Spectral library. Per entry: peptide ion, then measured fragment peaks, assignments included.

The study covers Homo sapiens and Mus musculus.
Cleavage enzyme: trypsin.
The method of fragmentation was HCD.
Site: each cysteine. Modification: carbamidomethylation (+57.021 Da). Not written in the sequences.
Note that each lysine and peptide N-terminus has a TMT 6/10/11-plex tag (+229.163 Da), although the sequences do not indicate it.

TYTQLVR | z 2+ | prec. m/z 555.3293
m=142.097;h=6
m=158.092;h=16 [y1-NH3]
m=175.119;h=100 [y1]
m=188.160;h=6
m=230.114;h=7 [int(TQ)]
m=230.170;h=49 [cleaved tag]
m=257.161;h=18 [y2-NH3]
m=274.188;h=7 [y2]
m=287.192;h=6
m=289.163;h=11
m=303.223;h=11 [a1]
m=331.218;h=27 [b1]
m=353.193;h=10
m=370.245;h=6 [y3-NH3]
m=374.261;h=14
m=494.282;h=24 [b2]
m=507.254;h=6
m=515.330;h=6 [y4]
m=522.339;h=10
m=533.317;h=24
m=546.325;h=12 [parent-H2O²⁺]
m=577.319;h=15 [b3-H2O]
m=595.330;h=30 [b3]
m=612.356;h=9
m=616.379;h=10 [y5]
m=643.435;h=7
m=644.437;h=10
m=679.361;h=8
m=695.393;h=14 [a4]
m=705.378;h=10 [b4-H2O]
m=723.388;h=88 [b4]
m=779.441;h=19 [y6]
m=808.478;h=9 [a5]
m=836.471;h=44 [b5]
m=880.487;h=17
m=935.525;h=14
m=937.511;h=6
m=951.526;h=28
m=952.526;h=62
m=955.532;h=42
Conf.: 99%

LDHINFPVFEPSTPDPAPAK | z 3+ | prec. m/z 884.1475
m=167.081;h=10 [int(PS-H2O)]
m=169.097;h=7 [int(PA)]
m=169.133;h=11 [int(PV-CO)]
m=185.092;h=7 [int(PS)]
m=197.128;h=11 [int(PV)]
m=213.087;h=14 [int(PD)]
m=230.170;h=28 [cleaved tag]
m=248.181;h=5
m=268.129;h=12
m=272.686;h=19 [y3²⁺]
m=298.174;h=6 [b3²⁺]
m=344.200;h=7
m=354.716;h=6 [b4²⁺]
m=376.276;h=31 [y1]
m=381.176;h=6 [int(PDPA)]
m=411.737;h=40 [b5²⁺]
m=447.313;h=9 [y2]
m=458.281;h=28 [b2]
m=462.766;h=6
m=471.273;h=15
m=473.238;h=6 [int(PVFE)]
m=476.765;h=5
m=485.271;h=32 [b6²⁺]
m=533.798;h=18 [b7²⁺]
m=544.365;h=100 [y3]
m=567.345;h=6 [a3]
m=583.331;h=10 [b8²⁺]
m=595.340;h=39 [b3]
m=615.403;h=11 [y4]
m=680.424;h=5 [a4]
m=708.424;h=19 [b4]
m=712.454;h=87 [y5]
m=786.488;h=6
m=822.466;h=26 [b5]
m=924.533;h=24 [y7]
m=941.538;h=15 [a6]
m=969.533;h=26 [b6]
m=1165.648;h=6 [b8]
m=1209.664;h=9 [y10]
m=1442.767;h=6
Conf.: 99%

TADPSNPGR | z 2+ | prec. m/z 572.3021
m=158.092;h=4 [y1-NH3]
m=172.107;h=2
m=175.118;h=11 [y1]
m=188.159;h=2
m=230.169;h=17 [cleaved tag]
m=248.180;h=13
m=262.149;h=2
m=269.160;h=4
m=299.135;h=3 [int(PSN)]
m=303.222;h=3 [a1]
m=312.165;h=16 [y3-NH3]
m=329.191;h=8 [y3]
m=331.217;h=5 [b1]
m=376.272;h=3
m=402.253;h=6 [b2]
m=443.237;h=3 [y4]
m=449.257;h=6
m=473.257;h=3
m=507.310;h=10
m=508.311;h=13
m=517.191;h=2
m=517.280;h=72 [b3]
m=517.370;h=2
m=532.795;h=3
m=540.310;h=8
m=546.270;h=2
m=563.296;h=4 [parent-H2O²⁺]
m=564.331;h=3
m=609.308;h=4 [y6-H2O]
m=610.291;h=3 [y6-NH3]
m=627.319;h=100 [y6]
m=701.363;h=3 [b5]
m=787.409;h=5 [a6]
m=813.381;h=3 [y8]
m=815.406;h=10 [b6]
m=914.427;h=3
m=985.458;h=6
m=986.458;h=9
m=988.488;h=6
m=989.468;h=6
Conf.: 99%

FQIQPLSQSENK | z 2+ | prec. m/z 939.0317
m=133.894;h=3
m=173.147;h=4
m=178.302;h=4
m=188.159;h=7
m=230.170;h=100 [cleaved tag]
m=248.181;h=9
m=266.450;h=3
m=349.244;h=17 [a1]
m=358.228;h=6
m=376.276;h=26 [y1]
m=377.238;h=36 [b1]
m=394.263;h=5
m=462.298;h=4
m=469.736;h=3
m=477.305;h=15 [a2]
m=490.319;h=11 [y2]
m=505.299;h=68 [b2]
m=590.386;h=17 [a3]
m=618.383;h=33 [b3]
m=619.374;h=9
m=635.407;h=8
m=706.395;h=14 [y4]
m=718.447;h=10 [a4]
m=746.443;h=41 [b4]
m=774.370;h=5
m=834.458;h=7 [y5]
m=836.858;h=5
m=921.487;h=17 [y6]
m=930.529;h=5 [parent-NH3²⁺]
m=956.568;h=5 [b6]
m=1043.622;h=6 [b7]
m=1131.623;h=45 [y8]
m=1242.655;h=11 [y9-NH3]
m=1259.686;h=7 [y9]
m=1279.797;h=4
m=1483.763;h=5 [b11-H2O]
m=1489.330;h=4
m=1719.943;h=5
m=1720.893;h=4
Conf.: 99%

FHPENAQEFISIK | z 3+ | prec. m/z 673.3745
m=110.070;h=13 [immonium H]
m=120.080;h=11 [immonium F]
m=227.102;h=7 [int(PE)]
m=230.169;h=46 [cleaved tag]
m=248.179;h=14
m=258.107;h=6 [int(QE)]
m=341.144;h=14 [int(PEN)]
m=349.243;h=6 [a1]
m=356.701;h=13
m=370.699;h=20 [b4²⁺]
m=376.274;h=69 [y1]
m=377.237;h=23 [b1]
m=412.181;h=7 [int(PENA)]
m=413.724;h=7
m=427.720;h=45 [b5²⁺]
m=449.239;h=5
m=463.239;h=52 [b6²⁺]
m=471.751;h=22
m=473.328;h=7
m=486.301;h=15 [a2]
m=489.358;h=31 [y2]
m=513.274;h=11
m=514.296;h=85 [b2]
m=518.756;h=8 [b7-NH3²⁺]
m=527.268;h=34 [b7²⁺]
m=528.332;h=8
m=576.390;h=100 [y3]
m=577.795;h=5
m=583.279;h=13 [b8-NH3²⁺]
m=591.788;h=45 [b8²⁺]
m=627.399;h=11
m=665.323;h=6 [b9²⁺]
m=689.474;h=38 [y4]
m=740.388;h=9 [b4]
m=836.543;h=23 [y5]
m=854.432;h=13 [b5]
m=925.471;h=13 [b6]
m=965.588;h=15 [y6]
m=1182.568;h=7 [b8]
m=1188.688;h=5
Conf.: 99%

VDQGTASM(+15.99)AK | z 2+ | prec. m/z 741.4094
m=175.156;h=5
m=230.170;h=100 [cleaved tag]
m=301.244;h=16 [a1]
m=315.259;h=9
m=329.239;h=13 [b1]
m=331.182;h=5
m=343.254;h=17
m=365.239;h=6
m=376.276;h=31 [y1]
m=393.233;h=13
m=444.265;h=33 [b2]
m=447.312;h=10 [y2]
m=504.333;h=10
m=505.319;h=13
m=522.275;h=11
m=530.351;h=9 [y3-CH4SO]
m=540.288;h=9
m=544.329;h=8 [a3]
m=572.325;h=5 [b3]
m=585.291;h=5
m=617.381;h=7 [y4-CH4SO]
m=634.412;h=8
m=637.382;h=5
m=678.402;h=34
m=688.420;h=7 [y5-CH4SO]
m=700.395;h=5
m=702.402;h=6 [a5]
m=709.405;h=90 [parent-CH4SO²⁺]
m=723.398;h=14
m=730.393;h=6 [b5]
m=801.426;h=6 [b6]
m=846.487;h=7 [y7-CH4SO]
m=860.466;h=6 [a7]
m=888.460;h=5 [b7]
m=974.544;h=8 [y8-CH4SO]
m=1089.575;h=8 [y9-CH4SO]
m=1259.674;h=6
m=1260.678;h=12
m=1262.683;h=10
m=1263.683;h=11
Conf.: 90%